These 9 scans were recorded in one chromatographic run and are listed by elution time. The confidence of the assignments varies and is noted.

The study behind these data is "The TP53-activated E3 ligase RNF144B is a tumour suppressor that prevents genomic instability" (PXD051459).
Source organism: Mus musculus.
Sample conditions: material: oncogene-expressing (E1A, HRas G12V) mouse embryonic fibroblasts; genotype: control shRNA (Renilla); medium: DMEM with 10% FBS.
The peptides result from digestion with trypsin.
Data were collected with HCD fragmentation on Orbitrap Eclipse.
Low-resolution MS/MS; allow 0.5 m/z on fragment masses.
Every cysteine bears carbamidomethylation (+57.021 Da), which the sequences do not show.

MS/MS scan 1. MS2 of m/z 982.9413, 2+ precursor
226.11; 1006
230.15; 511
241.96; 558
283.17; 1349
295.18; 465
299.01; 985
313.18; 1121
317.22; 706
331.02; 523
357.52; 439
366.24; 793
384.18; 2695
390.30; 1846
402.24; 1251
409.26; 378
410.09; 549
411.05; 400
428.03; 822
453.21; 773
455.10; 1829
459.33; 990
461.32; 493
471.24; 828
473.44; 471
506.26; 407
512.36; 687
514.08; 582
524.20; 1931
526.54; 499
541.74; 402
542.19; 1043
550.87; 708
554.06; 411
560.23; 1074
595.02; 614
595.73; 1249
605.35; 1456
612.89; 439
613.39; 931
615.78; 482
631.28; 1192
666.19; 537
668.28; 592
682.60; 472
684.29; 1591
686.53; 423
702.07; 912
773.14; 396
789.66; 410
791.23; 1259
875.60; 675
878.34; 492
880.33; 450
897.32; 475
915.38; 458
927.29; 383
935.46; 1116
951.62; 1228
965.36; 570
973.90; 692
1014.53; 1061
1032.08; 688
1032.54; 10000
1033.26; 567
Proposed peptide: SAATAASAASGSPGSGEGSAGGEK (99%)
Fragment ions: 390.30: y4+, 461.32: y5+, 605.35: y7+, 791.23: y9+, 878.34: y10+, 935.46: y11+, 1032.54: y12+, 230.15: b3+, 402.24: b5+, 473.44: b6+, 560.23: b7+, 631.28: b8+, 1014.53: y12-H2O+, 313.18: b4-H2O+, 384.18: b5-H2O+, 455.10: b6-H2O+, 542.19: b7-H2O+, 613.39: b8-H2O+, 684.29: b9-H2O+, 915.38: b12-H2O+

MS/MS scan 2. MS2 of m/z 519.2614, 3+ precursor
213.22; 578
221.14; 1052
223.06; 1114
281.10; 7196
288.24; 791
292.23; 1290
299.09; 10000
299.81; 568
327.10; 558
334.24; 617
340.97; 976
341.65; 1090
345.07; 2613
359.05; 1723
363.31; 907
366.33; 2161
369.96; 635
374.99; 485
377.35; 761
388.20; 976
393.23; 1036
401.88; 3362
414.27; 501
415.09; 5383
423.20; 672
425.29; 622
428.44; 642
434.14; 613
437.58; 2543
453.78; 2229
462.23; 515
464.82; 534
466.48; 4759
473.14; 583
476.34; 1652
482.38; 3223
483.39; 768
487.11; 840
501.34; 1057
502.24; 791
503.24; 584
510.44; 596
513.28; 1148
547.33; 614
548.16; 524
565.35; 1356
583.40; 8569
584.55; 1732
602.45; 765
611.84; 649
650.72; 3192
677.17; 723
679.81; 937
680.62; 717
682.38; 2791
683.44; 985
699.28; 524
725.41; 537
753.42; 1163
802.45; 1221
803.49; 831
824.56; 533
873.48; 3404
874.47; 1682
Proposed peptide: ASYFFDAAKLMYK isolated at M+1 (65%)
Fragment ions: 221.14: y3++, 682.38: y5+, 753.42: y6+, 377.35: y6++, 824.56: y7+, 466.48: y11+++, 366.33: b6++, 802.45: b7+, 401.88: b7++, 873.48: b8+, 437.58: b8++, 501.34: b9++, 292.23: y2-H2O+, 423.20: y3-H2O+, 513.28: precursor-H2O+++, 683.44: y5+ M+1, 874.47: b8+ M+1

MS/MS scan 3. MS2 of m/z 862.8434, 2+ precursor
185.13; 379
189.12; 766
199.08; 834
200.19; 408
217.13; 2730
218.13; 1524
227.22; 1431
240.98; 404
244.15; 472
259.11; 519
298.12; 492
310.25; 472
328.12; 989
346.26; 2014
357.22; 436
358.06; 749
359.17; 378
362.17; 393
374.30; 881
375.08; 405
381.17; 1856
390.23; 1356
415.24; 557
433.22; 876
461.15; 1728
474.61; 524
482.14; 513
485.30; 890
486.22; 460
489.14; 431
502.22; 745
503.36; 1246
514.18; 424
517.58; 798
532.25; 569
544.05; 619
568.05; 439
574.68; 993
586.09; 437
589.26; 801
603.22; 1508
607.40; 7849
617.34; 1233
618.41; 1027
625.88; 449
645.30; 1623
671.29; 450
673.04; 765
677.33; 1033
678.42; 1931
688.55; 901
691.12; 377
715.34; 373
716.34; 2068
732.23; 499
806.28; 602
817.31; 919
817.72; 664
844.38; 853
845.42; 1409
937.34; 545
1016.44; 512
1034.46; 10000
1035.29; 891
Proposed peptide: SEESEEPMETDQN[Deamidated]AK (90%); else SEESEEPMETDQ[Deamidated]NAK (10%)
Fragment ions (first sequence): 218.13: y2+, 461.15: y4+, 677.33: y6+, 806.28: y7+, 937.34: y8+, 1034.46: y9+, 217.13: b2+, 346.26: b3+, 433.22: b4+, 691.12: b6+, 1016.44: y9-H2O+, 199.08: b2-H2O+, 328.12: b3-H2O+, 415.24: b4-H2O+, 189.12: a2+, 1035.29: y9+ M+1

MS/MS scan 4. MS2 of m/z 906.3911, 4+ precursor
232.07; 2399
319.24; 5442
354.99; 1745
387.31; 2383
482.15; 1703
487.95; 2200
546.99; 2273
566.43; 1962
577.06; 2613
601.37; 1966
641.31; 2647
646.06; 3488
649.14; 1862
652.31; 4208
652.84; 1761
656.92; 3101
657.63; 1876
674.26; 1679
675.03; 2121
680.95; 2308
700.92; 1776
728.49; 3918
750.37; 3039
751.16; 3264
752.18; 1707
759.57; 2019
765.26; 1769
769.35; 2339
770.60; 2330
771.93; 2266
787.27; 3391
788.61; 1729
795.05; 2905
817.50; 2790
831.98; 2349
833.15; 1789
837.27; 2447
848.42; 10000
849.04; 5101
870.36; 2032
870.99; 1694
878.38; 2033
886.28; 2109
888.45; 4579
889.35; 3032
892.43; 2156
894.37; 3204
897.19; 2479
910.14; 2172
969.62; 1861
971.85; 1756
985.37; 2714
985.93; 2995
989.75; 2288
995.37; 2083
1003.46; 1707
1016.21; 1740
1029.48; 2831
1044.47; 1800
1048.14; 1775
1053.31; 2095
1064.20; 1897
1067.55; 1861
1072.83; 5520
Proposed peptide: ACACNPYGTVQQQSSCN[Deamidated]PVTGQCQCLPHVSGR (80%)
Fragment ions: 319.24: y3+, 652.31: y6+, 750.37: y13++, 848.42: y15++, 985.93: y17++, 1029.48: y18++, 1072.83: y19++, 577.06: b5+, 674.26: b6+, 837.27: b7+, 894.37: b8+, 995.37: b9+, 232.07: y2+ or b2+

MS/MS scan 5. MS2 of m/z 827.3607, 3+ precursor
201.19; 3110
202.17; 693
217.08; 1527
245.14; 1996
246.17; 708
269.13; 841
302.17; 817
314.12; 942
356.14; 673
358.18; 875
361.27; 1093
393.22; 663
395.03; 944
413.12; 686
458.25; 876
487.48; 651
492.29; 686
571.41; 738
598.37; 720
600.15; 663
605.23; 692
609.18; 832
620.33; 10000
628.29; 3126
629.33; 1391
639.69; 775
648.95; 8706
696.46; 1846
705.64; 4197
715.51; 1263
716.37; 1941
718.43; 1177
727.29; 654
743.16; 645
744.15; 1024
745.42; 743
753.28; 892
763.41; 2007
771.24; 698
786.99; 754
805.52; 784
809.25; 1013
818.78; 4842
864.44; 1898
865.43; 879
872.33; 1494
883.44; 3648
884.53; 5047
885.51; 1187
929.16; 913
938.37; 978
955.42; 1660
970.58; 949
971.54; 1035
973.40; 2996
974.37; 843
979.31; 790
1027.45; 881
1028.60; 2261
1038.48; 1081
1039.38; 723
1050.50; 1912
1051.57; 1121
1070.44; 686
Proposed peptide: HTQESCETWGVN[Deamidated]GETGTLVDMK (80%)
Fragment ions: 393.22: y3+, 492.29: y4+, 605.23: y5+, 763.41: y7+, 864.44: y8+, 1050.50: y10+, 743.16: b6+, 872.33: b7+, 973.40: b8+, 809.25: b14++, 938.37: b17++, 955.42: b8-H2O+, 865.43: y8+ M+1, 974.37: b8+ M+1, 1051.57: y10+ M+1

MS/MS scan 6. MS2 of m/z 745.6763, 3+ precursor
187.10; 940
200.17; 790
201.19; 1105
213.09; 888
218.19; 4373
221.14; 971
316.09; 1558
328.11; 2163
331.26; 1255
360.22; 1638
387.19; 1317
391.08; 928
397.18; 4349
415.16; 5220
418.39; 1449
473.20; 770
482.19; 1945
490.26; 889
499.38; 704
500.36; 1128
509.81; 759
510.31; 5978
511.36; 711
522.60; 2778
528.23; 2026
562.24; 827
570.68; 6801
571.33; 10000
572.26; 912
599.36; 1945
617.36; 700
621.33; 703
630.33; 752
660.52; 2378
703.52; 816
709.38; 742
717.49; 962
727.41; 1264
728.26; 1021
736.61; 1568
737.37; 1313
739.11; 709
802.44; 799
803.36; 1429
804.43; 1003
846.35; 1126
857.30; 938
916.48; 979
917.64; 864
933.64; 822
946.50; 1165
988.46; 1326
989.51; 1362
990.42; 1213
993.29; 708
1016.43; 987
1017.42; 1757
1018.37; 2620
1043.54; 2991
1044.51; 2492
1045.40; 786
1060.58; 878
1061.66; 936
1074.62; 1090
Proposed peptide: AAGEECPMFTPPGGETVEQVK isolated at M+1 (60%)
Fragment ions: 703.52: y6+, 946.50: y9+, 1043.54: y10+, 522.60: y10++, 570.68: y11++, 621.33: y12++, 1018.37: y18++, 200.17: b3+, 846.35: b8+, 993.29: b9+

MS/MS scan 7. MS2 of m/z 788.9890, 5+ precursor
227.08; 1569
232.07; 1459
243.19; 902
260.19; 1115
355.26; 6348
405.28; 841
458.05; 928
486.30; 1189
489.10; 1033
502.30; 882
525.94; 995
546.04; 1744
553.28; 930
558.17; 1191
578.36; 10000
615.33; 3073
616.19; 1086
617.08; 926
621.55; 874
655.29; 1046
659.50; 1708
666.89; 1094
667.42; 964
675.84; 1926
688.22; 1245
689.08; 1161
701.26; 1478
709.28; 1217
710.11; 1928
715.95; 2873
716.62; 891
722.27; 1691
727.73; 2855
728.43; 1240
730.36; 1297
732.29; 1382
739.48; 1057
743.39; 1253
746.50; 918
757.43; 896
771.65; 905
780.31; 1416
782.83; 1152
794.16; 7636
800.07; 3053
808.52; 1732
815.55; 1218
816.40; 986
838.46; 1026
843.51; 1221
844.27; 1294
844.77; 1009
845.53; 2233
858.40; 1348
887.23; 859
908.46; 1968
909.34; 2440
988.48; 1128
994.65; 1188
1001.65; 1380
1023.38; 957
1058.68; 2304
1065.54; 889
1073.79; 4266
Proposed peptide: LFCHEPCRPLHQLATDSTFSMEQPGGTLDLTLIR (90%)
Fragment ions: 502.30: y4+, 615.33: y5+, 730.36: y6+, 843.51: y7+, 1001.65: y9+, 1058.68: y10+, 578.36: y11++, 558.17: b4+, 988.48: b16++, 800.07: b20+++, 243.19: b2-H2O+, 1073.79: b18-H2O++, 616.19: y5+ M+1

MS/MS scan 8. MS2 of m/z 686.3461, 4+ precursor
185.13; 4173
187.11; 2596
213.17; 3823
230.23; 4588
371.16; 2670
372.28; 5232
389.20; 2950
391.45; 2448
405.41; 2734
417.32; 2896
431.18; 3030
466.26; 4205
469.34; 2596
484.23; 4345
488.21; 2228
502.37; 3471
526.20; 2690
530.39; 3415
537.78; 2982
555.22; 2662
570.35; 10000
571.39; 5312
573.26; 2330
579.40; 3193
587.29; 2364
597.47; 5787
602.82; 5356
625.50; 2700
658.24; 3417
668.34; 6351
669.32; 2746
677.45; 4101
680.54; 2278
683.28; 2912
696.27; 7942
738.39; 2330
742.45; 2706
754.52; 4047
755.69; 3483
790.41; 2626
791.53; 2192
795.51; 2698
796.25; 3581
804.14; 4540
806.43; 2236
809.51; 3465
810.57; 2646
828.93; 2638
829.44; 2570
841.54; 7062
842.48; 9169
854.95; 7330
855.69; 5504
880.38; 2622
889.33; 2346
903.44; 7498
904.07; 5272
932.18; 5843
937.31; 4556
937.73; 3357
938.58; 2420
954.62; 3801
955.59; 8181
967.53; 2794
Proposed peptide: ERIPEALAGPPN[Deamidated]DFGLFLSDDDPKK (70%)
Fragment ions: 372.28: y3+, 804.14: y7+, 806.43: y14++, 854.95: y15++, 570.35: y15+++, 903.44: y16++, 602.82: y16+++, 932.18: y17++, 967.53: y18++, 696.27: b6+, 809.51: b7+, 405.41: b7++, 880.38: b8+, 937.31: b9+, 469.34: b9++, 371.16: a3+

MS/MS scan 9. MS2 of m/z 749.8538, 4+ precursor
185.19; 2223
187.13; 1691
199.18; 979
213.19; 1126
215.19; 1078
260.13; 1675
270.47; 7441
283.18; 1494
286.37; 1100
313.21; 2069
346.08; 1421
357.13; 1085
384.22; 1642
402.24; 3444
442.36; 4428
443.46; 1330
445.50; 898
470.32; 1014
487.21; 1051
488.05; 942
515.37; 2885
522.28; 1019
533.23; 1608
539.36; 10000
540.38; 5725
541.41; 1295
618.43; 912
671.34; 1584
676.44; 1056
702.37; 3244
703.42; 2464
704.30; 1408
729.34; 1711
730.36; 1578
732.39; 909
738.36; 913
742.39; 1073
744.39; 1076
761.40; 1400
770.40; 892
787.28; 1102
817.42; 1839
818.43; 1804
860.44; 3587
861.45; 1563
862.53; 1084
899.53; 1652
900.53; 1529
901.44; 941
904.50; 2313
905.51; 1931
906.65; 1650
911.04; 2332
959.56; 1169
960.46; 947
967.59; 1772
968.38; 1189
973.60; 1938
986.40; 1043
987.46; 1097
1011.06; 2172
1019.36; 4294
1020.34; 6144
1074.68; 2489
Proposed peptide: SGDAAIVDMVPGKPMCVESFSDYPPLGR isolated at M+1 (35%)
Fragment ions: 442.36: y4+, 539.36: y5+, 270.47: y5++, 702.37: y6+, 817.42: y7+, 904.50: y8+, 1019.36: y18++, 260.13: b3+, 402.24: b5+, 515.37: b6+, 729.34: b8+, 860.44: b9+, 959.56: b10+, 215.19: y2-NH3+, 384.22: b5-H2O+, 443.46: y4+ M+1, 861.45: b9+ M+1